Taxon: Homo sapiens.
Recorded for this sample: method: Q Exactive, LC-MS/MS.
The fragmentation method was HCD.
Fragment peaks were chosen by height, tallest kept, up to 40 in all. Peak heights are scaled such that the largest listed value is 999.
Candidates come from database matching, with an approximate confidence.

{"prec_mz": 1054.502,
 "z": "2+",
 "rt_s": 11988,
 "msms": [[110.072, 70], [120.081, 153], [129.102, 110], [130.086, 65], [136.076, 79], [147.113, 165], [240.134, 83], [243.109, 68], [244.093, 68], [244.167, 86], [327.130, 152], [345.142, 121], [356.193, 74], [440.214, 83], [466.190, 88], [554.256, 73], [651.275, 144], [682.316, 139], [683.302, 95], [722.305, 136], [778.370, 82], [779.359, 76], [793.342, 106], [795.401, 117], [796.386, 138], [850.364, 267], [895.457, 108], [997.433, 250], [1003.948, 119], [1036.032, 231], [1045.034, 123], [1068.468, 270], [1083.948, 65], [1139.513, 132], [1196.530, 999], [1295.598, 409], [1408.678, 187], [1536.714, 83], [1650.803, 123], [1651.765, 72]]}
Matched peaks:
120.081: immonium F
243.109: int. NQ
244.093: b_2
327.130: b_3-H2O
345.142: b_3
356.193: int. LNQ
440.214: b_4-H2O
466.190: y_3
554.256: b_5-H2O
651.275: y_5
682.316: b_6-H2O
683.302: b_6-NH3
722.305: y_6
793.342: y_7
795.401: b_7-H2O
796.386: b_7-NH3
850.364: y_8
895.457: b_8-NH3
997.433: y_9
1068.468: y_10
1139.513: y_11
1196.530: y_12
1295.598: y_13
1408.678: y_14
1650.803: y_16
Best candidate: ENTLNQLVGAAFGAAGQRC[Carbamidomethyl]M [near certain, 99%]
Mods: carbamidomethylation on C19; Calculated mass: 2106.9939 Da; Explained intensity: 75%; Bond coverage: 14 of 19; From protein: Methylmalonate-semialdehyde/malonate-semialdehyde dehydrogenase [acylating], mitochondrial (ALDH6A1, Q02252); Taxon: Homo sapiens; Residues the ladder does not order: E1-N2, N5-Q6, G16-Q17, R18-M20